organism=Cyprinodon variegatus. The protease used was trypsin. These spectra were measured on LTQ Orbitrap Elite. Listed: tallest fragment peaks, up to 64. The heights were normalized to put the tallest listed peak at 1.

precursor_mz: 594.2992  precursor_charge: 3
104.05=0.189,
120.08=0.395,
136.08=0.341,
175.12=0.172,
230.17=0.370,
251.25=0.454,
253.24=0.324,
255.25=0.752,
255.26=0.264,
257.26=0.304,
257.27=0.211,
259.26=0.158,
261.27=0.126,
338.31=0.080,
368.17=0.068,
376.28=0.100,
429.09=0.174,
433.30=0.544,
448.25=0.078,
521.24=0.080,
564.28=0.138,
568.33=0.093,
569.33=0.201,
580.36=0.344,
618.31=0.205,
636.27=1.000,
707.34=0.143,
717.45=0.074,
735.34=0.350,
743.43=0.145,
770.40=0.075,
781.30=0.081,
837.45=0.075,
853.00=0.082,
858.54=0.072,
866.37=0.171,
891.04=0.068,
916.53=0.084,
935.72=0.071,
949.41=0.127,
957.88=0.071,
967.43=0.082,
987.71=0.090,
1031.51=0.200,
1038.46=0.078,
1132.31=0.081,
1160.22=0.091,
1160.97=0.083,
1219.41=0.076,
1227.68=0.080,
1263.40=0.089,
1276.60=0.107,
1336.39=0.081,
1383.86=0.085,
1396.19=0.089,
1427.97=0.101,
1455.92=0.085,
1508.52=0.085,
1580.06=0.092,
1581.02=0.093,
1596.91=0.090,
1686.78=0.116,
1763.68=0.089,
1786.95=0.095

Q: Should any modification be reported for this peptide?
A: Yes. Modification list: a TMT 6/10/11-plex tag on the N-terminus, carbamidomethylation on C2 and a TMT 6/10/11-plex tag on K11.

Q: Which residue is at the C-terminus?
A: Lysine, i.e. K.

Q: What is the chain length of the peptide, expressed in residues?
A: A total of 11 residues.

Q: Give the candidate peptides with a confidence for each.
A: [+229.1629]-MC[+57.0215]DVMTAYFGK[+229.1629]
Reliability: very strong, 99%
Other candidates: none

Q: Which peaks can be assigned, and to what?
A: 376.28 -> y1; 433.30 -> y2; 580.36 -> y3; 743.43 -> y4; 521.24 -> b2; 636.27 -> b3; 735.34 -> b4; 866.37 -> b5; 967.43 -> b6; 1038.46 -> b7; 949.41 -> b6-H2O; 707.34 -> a4; 104.05 -> immonium M; 120.08 -> immonium F; 136.08 -> immonium Y; 230.17 -> tag ion